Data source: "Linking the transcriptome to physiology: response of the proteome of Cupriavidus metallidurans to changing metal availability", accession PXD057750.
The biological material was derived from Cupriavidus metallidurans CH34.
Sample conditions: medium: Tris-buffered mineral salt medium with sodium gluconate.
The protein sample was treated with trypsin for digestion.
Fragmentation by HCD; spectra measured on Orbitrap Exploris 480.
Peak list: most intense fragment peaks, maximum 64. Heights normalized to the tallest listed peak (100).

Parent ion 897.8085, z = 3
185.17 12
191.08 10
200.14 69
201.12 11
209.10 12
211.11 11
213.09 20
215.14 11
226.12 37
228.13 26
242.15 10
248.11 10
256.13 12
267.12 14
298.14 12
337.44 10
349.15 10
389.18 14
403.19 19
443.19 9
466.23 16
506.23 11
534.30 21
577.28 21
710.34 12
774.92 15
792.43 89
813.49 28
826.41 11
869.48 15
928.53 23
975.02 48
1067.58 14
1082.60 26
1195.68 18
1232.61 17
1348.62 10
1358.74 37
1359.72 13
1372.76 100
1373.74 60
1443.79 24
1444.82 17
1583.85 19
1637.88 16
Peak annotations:
813.49: y8
928.53: y9
1372.76: y13
1443.79: y14
1637.88: y16
975.02: y19++
228.13: b2
211.11: b2-NH3
298.14: b3-NH3
200.14: a2
403.19: int. SSVE
577.28: int. PDVGHA
Best candidate: QVSSVEIPDVGHAPTFVDAAQIAIAR
P(correct): 90%
Mass error: +0.3 ppm
Share of listed intensity explained: 39%
Backbone bonds with an ion: 7 of 25
Taxon: Cupriavidus metallidurans
Precursor neutral mass: 2690.404 Da
Order not shown by the fragments: Q1-V2, S3-I7, P8-V10, G11-H12, P14-V17, A19-R26